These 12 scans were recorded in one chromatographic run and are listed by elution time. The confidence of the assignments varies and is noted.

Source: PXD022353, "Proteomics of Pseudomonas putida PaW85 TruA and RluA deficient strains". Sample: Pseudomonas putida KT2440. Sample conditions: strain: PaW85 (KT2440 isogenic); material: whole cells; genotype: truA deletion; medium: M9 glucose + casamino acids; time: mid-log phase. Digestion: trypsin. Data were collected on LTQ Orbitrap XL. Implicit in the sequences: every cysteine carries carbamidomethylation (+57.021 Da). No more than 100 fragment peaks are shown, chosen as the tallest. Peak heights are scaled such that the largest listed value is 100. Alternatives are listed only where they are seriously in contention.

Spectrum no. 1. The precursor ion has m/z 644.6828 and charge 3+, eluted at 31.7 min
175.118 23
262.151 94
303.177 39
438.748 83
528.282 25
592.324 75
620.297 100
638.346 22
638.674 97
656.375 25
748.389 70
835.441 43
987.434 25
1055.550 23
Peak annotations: no ion series assigned
Assignment: none found

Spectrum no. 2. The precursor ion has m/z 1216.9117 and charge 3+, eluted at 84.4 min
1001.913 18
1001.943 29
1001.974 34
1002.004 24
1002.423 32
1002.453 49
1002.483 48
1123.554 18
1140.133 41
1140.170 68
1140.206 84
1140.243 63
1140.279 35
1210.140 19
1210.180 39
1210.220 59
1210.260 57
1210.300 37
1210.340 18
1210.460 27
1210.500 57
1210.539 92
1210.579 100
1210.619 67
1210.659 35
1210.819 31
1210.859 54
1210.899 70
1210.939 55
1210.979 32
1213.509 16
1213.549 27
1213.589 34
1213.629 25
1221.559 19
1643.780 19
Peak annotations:
| m/z | ion |
|---|---|
| 1210.220 | prec-NH3^3+ |
| 1001.974 | y19^2+ |
| 1221.559 | b14 |
| 1643.780 | b17 |
| 1123.554 | y11 |
Assignment: LDGGKGHNGGGGVDFFKPHETTNAEGNASSPHNLAR selected as M+3
Certainty: 0.50

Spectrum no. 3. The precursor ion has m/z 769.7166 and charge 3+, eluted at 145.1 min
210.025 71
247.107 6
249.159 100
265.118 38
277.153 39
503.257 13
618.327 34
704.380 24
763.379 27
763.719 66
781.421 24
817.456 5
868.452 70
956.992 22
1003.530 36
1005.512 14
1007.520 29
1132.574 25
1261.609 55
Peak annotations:
| m/z | ion |
|---|---|
| 868.452 | y8 |
| 265.118 | a2 |
| 1007.520 | y18^2+ |
| 781.421 | y7 |
| 956.992 | y17^2+ |
| 1005.512 | y9 |
| 503.257 | y9^2+ |
Assignment: EYTTQEHLVSLHSFALTSSR selected as M+1
Certainty: 0.90
Modifications: none
Molecular formula: C101H156N28O34
Bond coverage: 5 of 19
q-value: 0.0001

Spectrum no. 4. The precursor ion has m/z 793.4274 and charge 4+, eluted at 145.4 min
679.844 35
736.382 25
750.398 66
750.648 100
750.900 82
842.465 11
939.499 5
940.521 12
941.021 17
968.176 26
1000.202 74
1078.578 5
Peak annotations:
| m/z | ion |
|---|---|
| 750.648 | y27^4+ isotope |
| 750.900 | y27^4+ 2nd isotope |
| 1000.202 | y27^3+ |
| 750.398 | y27^4+ |
| 679.844 | y12^2+ |
| 736.382 | y13^2+ |
| 941.021 | y17^2+ isotope |
| 940.521 | y17^2+ |
| 842.465 | y15^2+ |
Assignment: GIPSSVEYRDGKPVVLLGPFPTREEAQAR selected as M+2
Certainty: 0.60

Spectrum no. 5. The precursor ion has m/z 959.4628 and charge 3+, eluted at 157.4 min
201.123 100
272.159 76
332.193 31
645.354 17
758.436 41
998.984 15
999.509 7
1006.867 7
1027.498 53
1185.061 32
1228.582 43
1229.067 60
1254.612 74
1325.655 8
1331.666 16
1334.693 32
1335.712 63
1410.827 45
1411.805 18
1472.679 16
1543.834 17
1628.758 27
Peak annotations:
| m/z | ion |
|---|---|
| 201.123 | b2 |
| 272.159 | b3 |
| 1254.612 | y11 |
| 1027.498 | y20^2+ |
| 1228.582 | y24^2+ |
| 1185.061 | y23^2+ |
| 1628.758 | y15 |
| 1472.679 | y13 |
| 998.984 | y19^2+ |
| 1325.655 | y12 |
Assignment: SIAFSGEEGPATVGVM[Oxidation]APGEYEFGTAKR selected as M+2
Certainty: 0.90
Modifications: oxidation on M16
Molecular formula: C126H192N32O43S
Bond coverage: 10 of 27
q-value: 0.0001

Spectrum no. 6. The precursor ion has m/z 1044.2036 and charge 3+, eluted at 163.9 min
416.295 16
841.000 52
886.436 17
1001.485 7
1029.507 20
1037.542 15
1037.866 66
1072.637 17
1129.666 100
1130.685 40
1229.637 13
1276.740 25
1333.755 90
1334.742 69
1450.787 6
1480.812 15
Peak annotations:
| m/z | ion |
|---|---|
| 1129.666 | y11 |
| 1333.755 | y13 |
| 1037.866 | prec-H2O^3+ |
| 1276.740 | y12 |
| 1072.637 | y10 |
| 416.295 | y3 |
| 1480.812 | y14 |
Assignment: ETIENAKIDTVM[Oxidation]SNSFGFGGTNATLVLKR selected as M+1
Certainty: 0.60

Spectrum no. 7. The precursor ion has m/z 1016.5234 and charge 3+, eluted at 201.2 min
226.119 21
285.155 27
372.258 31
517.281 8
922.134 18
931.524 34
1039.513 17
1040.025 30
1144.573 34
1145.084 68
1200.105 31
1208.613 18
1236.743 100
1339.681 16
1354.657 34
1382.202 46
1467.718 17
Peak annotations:
| m/z | ion |
|---|---|
| 1145.084 | y20^2+ isotope |
| 931.524 | y8 |
| 1144.573 | y20^2+ |
| 372.258 | y3 |
| 1200.105 | y21-H2O^2+ |
| 1208.613 | y10 |
| 1467.718 | y12 |
| 1039.513 | y18^2+ |
| 1339.681 | y11 |
| 517.281 | b5 |
Assignment: FGLQAIQ[Deamidated]PLPDAEVVQMNYPVEAYPKK selected as M+1
Certainty: 0.60
Runners-up: FGLQAIQPLPDAEVVQMNYPVEAYPKK selected as M+2 (0.25); FGLQ[Deamidated]AIQPLPDAEVVQMNYPVEAYPKK selected as M+1 (0.05)
The extra dalton could be deamidation or an isotope peak.

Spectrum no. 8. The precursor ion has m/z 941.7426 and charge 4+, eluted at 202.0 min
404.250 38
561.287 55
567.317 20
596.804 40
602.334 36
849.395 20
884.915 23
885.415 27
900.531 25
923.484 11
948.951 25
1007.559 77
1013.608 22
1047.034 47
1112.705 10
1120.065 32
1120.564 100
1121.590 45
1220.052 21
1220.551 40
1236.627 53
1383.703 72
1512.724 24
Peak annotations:
| m/z | ion |
|---|---|
| 561.287 | b10^2+ |
| 1121.590 | b10 |
| 1220.551 | b23^2+ isotope |
| 596.804 | b11^2+ |
| 602.334 | y5 |
| 885.415 | b16^2+ isotope |
| 900.531 | y8 |
| 948.951 | b17^2+ |
| 884.915 | b16^2+ |
| 1013.608 | y9 |
| 1220.052 | b23^2+ |
| 849.395 | b15^2+ |
| 1112.705 | y10 |
Assignment: SRIQAEHGIEAFEDNAQAIDGADVIVLAVKPQVMK selected as M+1
Certainty: 0.90
Modifications: none
Molecular formula: C164H268N46O53S
Bond coverage: 10 of 34
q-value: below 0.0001

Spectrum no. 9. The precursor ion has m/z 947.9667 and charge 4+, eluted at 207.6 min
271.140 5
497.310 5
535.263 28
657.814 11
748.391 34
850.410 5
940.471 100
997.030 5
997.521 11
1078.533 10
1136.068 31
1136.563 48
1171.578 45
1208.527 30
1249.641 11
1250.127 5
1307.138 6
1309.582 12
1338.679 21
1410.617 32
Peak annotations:
| m/z | ion |
|---|---|
| 940.471 | y17^2+ |
| 1136.563 | y20^2+ isotope |
| 1171.578 | y21^2+ |
| 748.391 | b6 |
| 1136.068 | y20^2+ |
| 1338.679 | y12 |
| 657.814 | b12-H2O^2+ |
| 1078.533 | y19^2+ |
| 997.030 | y18^2+ |
Assignment: YVDKIEPAEGETLADYLPEAMLPLKCDELAAHGK selected as M+2
Certainty: 0.60

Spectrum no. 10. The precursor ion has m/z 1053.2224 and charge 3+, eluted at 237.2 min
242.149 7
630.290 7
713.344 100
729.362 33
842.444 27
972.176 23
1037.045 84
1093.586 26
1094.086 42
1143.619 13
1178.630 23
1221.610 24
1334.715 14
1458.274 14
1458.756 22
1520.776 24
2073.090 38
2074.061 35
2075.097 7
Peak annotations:
| m/z | ion |
|---|---|
| 1037.045 | y17^2+ |
| 1094.086 | y18^2+ isotope |
| 2073.090 | y17 |
| 1093.586 | y18^2+ |
| 1520.776 | y12 |
| 1221.610 | y10 |
| 972.176 | y26^3+ |
| 1178.630 | y20^2+ |
| 1334.715 | y11 |
| 242.149 | b2 |
Assignment: LQPGTATMAVIPLDQVWIDANFKETQLR selected as M+2
Certainty: 0.85
Modifications: none
Molecular formula: C142H227N37O42S
Bond coverage: 7 of 27
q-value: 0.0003

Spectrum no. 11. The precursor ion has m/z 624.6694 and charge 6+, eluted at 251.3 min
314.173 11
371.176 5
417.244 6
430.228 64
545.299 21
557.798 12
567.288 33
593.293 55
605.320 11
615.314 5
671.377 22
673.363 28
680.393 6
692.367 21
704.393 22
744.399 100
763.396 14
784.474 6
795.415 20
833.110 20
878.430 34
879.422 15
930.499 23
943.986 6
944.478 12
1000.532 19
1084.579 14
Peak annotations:
| m/z | ion |
|---|---|
| 744.399 | y6 |
| 673.363 | y5 |
| 930.499 | y8 |
| 671.377 | y12^2+ |
| 545.299 | y4 |
| 417.244 | y3 |
Assignment: QMGVPVHINIEEIRKPELDAMLVAQSVAQQLER selected as M+1
Certainty: 0.55

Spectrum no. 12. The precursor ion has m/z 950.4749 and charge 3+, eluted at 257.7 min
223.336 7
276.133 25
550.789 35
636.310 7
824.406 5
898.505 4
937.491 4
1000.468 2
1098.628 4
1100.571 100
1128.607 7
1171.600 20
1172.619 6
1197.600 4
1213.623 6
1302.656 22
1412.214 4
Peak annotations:
| m/z | ion |
|---|---|
| 1100.571 | y10 |
| 550.789 | y10^2+ |
| 276.133 | b2 |
| 1302.656 | y12 |
| 1171.600 | y11 |
| 1000.468 | b9 |
Assignment: FQPQGDVVEVIGNYMAPGMEIDVALR selected as M+1
Certainty: 0.60